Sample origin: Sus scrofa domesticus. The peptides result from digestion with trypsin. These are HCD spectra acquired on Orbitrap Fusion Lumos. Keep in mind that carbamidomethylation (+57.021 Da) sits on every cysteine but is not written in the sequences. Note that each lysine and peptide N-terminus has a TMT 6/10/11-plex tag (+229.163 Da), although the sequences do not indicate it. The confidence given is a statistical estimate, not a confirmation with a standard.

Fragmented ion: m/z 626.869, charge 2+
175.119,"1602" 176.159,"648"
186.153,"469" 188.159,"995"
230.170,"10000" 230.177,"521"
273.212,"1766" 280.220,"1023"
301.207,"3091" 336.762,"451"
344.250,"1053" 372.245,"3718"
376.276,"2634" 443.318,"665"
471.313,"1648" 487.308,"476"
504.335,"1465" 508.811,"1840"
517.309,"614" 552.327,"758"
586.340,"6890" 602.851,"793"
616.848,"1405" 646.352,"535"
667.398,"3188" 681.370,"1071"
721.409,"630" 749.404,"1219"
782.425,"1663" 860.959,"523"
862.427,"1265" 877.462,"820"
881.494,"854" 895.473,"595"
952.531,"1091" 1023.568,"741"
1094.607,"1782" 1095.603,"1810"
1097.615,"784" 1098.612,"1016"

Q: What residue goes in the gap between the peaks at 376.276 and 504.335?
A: The spacing comes out at 128.059. That corresponds to glutamine (Q), residue mass 128.059.

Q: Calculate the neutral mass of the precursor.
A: In daltons, 1251.723, from (m/z − 1.00728) × 2.

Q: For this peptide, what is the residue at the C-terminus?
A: K, lysine.

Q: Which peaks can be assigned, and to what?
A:
whole tag	230.170
a1	273.212
b1	301.207
a2	344.250
b2	372.245
y1	376.276
a3	443.318
b3	471.313
y2-NH3	487.308
y2	504.335
b4	586.340
y3	667.398
a5	721.409
b5	749.404
y4	782.425
b6	877.462
y5	881.494
y6	952.531

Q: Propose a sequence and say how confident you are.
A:
* AAVDYQK (99%)

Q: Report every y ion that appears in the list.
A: y1, y2, y3, y4, y5 and y6.